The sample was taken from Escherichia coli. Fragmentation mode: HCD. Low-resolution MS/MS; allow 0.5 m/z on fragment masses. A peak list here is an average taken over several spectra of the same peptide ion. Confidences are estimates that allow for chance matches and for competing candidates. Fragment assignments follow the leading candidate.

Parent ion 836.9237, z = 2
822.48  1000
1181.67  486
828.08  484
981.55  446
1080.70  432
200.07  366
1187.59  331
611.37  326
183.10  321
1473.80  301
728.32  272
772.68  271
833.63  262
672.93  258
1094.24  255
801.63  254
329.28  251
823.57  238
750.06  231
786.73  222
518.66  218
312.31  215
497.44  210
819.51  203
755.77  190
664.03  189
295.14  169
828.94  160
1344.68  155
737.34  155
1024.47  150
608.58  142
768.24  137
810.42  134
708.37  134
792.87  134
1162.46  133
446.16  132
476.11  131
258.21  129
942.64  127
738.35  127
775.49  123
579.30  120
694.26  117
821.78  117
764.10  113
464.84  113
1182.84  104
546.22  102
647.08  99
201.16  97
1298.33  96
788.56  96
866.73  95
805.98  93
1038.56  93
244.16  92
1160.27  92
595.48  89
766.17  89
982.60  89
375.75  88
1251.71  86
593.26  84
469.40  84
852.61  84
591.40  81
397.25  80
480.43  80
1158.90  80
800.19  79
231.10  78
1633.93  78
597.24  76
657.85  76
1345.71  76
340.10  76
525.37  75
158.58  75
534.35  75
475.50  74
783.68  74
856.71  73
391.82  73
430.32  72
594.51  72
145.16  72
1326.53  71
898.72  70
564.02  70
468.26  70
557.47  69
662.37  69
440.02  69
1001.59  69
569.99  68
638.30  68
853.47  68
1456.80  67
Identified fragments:
mz,ion
183.10,b2-NH3
200.07,b2
329.28,b3
480.43,y4-NH3
497.44,y4
591.40,y10(2+)
593.26,b5
611.37,y5
672.93,y11(2+)
737.34,y12(2+)
764.10,b13(2+)
801.63,y13(2+)
828.08,precursor-H2O(2+)
852.61,y7
981.55,y8
982.60,y8+i
1080.70,y9
1181.67,y10
1182.84,y10+i
1344.68,y11
1345.71,y11+i
1456.80,y12-NH3
1473.80,y12
Plausible peptides:
- AQEYTVEQLNHGRK: firm
Formula: C71H113N23O24; Monoisotopic mass: 1671.8329 Da; Matched intensity: 34%; Bond coverage: 10 of 13; From protein: Protein translocase subunit SecF (secF, P0AG93); Protein's organism: Escherichia coli; Order not fixed by the main ion series: Q8-L9, H11-R13